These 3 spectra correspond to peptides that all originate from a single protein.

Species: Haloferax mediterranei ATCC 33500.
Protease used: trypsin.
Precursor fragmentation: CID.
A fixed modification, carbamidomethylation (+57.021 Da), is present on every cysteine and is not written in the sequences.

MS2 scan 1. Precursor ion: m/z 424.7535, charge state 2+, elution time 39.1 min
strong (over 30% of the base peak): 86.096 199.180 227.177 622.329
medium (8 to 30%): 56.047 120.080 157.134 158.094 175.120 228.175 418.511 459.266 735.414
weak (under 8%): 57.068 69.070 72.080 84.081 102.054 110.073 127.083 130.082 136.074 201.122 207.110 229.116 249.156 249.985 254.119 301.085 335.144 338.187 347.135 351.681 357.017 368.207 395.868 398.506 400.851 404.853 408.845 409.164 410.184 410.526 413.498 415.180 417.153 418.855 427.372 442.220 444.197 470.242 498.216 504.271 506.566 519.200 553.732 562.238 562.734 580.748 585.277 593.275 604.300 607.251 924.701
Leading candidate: IIYNGLR - 0.90
Annotation: immonium L/I = 86.096; immonium Y = 136.074; y1-NH3 = 158.094; y1 = 175.120; a2 = 199.180; b2 = 227.177; y6^2+ = 368.207; y4 = 459.266; y5 = 622.329; y6 = 735.414

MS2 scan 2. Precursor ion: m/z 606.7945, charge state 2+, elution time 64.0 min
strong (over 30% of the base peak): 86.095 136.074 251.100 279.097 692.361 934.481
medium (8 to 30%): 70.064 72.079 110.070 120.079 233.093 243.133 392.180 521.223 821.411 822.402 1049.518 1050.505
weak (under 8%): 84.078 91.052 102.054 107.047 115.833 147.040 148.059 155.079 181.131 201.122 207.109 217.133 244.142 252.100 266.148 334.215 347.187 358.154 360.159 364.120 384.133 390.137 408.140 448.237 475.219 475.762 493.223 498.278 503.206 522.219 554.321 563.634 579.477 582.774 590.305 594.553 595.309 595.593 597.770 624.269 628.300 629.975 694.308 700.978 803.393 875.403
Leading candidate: YDLEPFDSVK - 0.99
Annotation: immonium P = 70.064; immonium V = 72.079; immonium L/I = 86.095; immonium E = 102.054; immonium F = 120.079; immonium Y = 136.074; internal-LE = 243.133; a2 = 251.100; b2 = 279.097; b3 = 392.180; y4 = 448.237; b4-H2O = 503.206; b4 = 521.223; y5 = 595.309; y6 = 692.361; y7-H2O = 803.393; y7 = 821.411; y8 = 934.481; y9 = 1049.518

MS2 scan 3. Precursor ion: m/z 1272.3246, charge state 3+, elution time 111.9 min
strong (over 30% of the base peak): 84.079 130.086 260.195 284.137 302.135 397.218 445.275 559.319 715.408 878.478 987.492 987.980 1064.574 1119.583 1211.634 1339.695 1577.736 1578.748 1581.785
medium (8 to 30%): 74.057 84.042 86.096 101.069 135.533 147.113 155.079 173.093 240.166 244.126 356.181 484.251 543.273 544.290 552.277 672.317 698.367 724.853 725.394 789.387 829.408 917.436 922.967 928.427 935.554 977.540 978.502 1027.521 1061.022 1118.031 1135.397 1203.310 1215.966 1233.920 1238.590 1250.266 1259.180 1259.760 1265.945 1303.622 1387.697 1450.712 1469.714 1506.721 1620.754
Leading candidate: EATLQEANALAHEQAPWIFLNQQFSVYGVNNAIK - 0.99
Annotation: immonium L/I = 86.096; immonium Q = 101.069; y1-NH3 = 130.086; y1 = 147.113; a2 = 173.093; y2 = 260.195; internal-PW = 284.137; b3 = 302.135; y4 = 445.275; internal-LNQQ = 484.251; b5 = 543.273; internal-PWIF = 544.290; y5 = 559.319; b6 = 672.317; y7 = 715.408; b15^2+ = 789.387; b16-NH3^2+ = 829.408; y8 = 878.478; b9 = 928.427; y9 = 977.540; b18^2+ = 987.492; b19^2+ = 1061.022; y10 = 1064.574; y19^2+ = 1119.583; y11 = 1211.634; y12 = 1339.695; y24^2+ = 1387.697; y13-NH3 = 1450.712; b14 = 1506.721; b15 = 1577.736; b15 M+1 = 1578.748; y14 = 1581.785

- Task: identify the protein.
  ABC-type dipeptide/oligopeptide/nickel transport system, substrate binding protein (dppA, I3R7C1).

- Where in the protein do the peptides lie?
  IIYNGLR (304-310), YDLEPFDSVK (311-320), EATLQEANALAHEQAPWIFLNQQFSVYGVNNAIK (491-524).

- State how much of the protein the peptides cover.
  The covered part amounts to 51 of 541 residues (9%).